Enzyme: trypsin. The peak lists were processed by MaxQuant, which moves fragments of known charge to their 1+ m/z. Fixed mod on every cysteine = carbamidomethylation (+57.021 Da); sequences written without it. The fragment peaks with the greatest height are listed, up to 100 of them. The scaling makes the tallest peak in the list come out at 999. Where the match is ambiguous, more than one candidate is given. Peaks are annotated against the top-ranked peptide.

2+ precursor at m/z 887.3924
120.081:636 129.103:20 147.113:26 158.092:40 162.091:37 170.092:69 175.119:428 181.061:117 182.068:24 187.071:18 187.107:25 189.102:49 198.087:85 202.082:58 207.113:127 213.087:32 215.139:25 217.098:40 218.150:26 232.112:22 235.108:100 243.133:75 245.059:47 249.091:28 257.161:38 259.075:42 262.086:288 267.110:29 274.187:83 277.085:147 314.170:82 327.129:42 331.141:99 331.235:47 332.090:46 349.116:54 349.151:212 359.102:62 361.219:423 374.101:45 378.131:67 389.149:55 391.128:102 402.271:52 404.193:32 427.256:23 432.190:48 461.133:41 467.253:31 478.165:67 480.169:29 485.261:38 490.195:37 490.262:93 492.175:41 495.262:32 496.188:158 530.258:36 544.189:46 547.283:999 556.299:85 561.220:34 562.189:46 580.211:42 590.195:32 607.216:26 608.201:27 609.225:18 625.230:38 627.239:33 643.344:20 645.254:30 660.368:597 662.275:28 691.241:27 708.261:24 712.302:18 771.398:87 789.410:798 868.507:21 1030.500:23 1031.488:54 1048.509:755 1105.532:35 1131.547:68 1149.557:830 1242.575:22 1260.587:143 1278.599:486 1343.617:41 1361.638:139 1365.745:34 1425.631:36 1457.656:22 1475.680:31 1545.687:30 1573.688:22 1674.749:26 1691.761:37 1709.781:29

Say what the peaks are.
F immonium at 120.081; y(1)-NH3+ at 158.092; y(1)+ at 175.119; internal GE at 187.071; internal SV at 187.107; internal SN at 202.082; a(2)+ at 207.113; internal EI-CO at 215.139; b(2)-H2O+ at 217.098; b(2)+ at 235.108; internal EI at 243.133; internal M[Oxidation]E-CO at 249.091; y(2)-NH3+ at 257.161; internal M[Oxidation]E-H2O at 259.075; internal NM[Oxidation] at 262.086; y(2)+ at 274.187; internal M[Oxidation]E at 277.085; b(3)-H2O+ at 331.141; internal SNM[Oxidation] at 349.116; b(3)+ at 349.151; y(3)+ at 361.219; internal M[Oxidation]ET at 378.131; internal CVE at 389.149; internal NM[Oxidation]E at 391.128; b(4)-CH4SO+ at 432.190; internal ETCV at 490.195; y(4)+ at 490.262; internal NM[Oxidation]ET at 492.175; b(4)+ at 496.188; y(5)-NH3+ at 530.258; y(5)+ at 547.283; b(5)-H2O+ at 607.216; b(5)-NH3+ at 608.201; b(5)+ at 625.230; y(6)-NH3+ at 643.344; y(6)+ at 660.368; b(6)-CH4SO+ at 662.275; b(6)-H2O+ at 708.261; y(7)-H2O+ at 771.398; y(7)+ at 789.410; y(9)-H2O+ at 1030.500; y(9)-NH3+ at 1031.488; y(9)+ at 1048.509; y(10)-H2O+ at 1131.547; y(10)+ at 1149.557; y(11)-H2O+ at 1260.587; y(11)+ at 1278.599; y(12)-CH4SO+ at 1361.638; y(12)+ at 1425.631; y(13)-CH4SO+ at 1475.680

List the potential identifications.
FSNM[Oxidation]ETCVEIGESVR [0.99]

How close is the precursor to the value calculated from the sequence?
The expected m/z is 887.3927, making the error -0.4 ppm.